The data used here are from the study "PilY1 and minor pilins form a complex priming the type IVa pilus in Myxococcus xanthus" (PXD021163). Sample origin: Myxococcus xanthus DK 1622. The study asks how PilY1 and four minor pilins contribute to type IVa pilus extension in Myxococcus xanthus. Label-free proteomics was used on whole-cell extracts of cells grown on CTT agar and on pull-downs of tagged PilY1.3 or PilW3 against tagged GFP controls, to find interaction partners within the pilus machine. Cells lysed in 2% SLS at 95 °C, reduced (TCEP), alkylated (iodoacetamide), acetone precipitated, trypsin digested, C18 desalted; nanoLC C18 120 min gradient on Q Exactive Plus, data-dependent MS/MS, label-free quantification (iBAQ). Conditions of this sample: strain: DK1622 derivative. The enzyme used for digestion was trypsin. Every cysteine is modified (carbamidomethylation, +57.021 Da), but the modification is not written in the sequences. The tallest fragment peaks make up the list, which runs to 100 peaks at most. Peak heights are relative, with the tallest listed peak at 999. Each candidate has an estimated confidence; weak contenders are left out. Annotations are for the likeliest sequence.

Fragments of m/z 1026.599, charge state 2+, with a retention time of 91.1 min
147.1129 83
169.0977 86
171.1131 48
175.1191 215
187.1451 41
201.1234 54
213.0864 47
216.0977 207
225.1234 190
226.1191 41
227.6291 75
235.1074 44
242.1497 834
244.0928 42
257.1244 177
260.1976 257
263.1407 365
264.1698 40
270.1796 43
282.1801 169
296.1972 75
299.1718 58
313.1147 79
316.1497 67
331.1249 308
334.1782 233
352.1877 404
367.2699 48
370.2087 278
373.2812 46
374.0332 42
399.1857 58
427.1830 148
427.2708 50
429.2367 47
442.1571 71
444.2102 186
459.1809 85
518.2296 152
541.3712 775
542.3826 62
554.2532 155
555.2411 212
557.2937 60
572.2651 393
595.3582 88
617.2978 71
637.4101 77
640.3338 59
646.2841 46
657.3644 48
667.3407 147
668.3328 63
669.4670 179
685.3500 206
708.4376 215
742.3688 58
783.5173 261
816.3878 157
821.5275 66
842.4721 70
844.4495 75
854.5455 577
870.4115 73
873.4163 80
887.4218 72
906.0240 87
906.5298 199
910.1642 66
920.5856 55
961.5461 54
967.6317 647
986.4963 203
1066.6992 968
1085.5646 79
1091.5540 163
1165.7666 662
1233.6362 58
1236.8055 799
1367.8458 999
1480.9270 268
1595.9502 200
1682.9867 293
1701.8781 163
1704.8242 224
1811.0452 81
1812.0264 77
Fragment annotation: 147.1129 is y1, 260.1976 is y2, 373.2812 is y3, 541.3712 is y5, 669.4670 is y6, 854.5455 is y8, 967.6317 is y9, 1066.6992 is y10, 1165.7666 is y11, 1236.8055 is y12, 1367.8458 is y13, 1480.9270 is y14, 1595.9502 is y15, 1682.9867 is y16, 1811.0452 is y17, 906.0240 is y17++, 242.1497 is b2, 370.2087 is b3, 572.2651 is b5, 685.3500 is b6, 816.3878 is b7, 887.4218 is b8, 986.4963 is b9, 1085.5646 is b10, 961.5461 is y18-NH3++, 225.1234 is b2-NH3, 554.2532 is b5-H2O, 555.2411 is b5-NH3, 667.3407 is b6-H2O, 169.0977 is int PA, 171.1131 is int AV, 216.0977 is int QS, 257.1244 is int QQ, 270.1796 is int AVV, 282.1801 is int PAI, 299.1718 is int LAN, 313.1147 is int QSD-H2O, 316.1497 is int SDI, 331.1249 is int QSD, 444.2102 is int QSDI, 459.1809 is int QQSD
Best candidate: LQQSDIMAVVLANKPAIIK
Est. probability: 99%
Runners-up: none
PTMs: none | Elemental formula: C92H162N24O26S | Theoretical neutral mass: 2051.1813 Da | Bonds covered: 15 of 18 | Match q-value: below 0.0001 | From protein: Adventurous gliding motility protein AgmX (agmX, Q1D2V2) | Position in protein: 584-602 | Stretches of unproven order: L1-Q2, A12-N13, P15-A16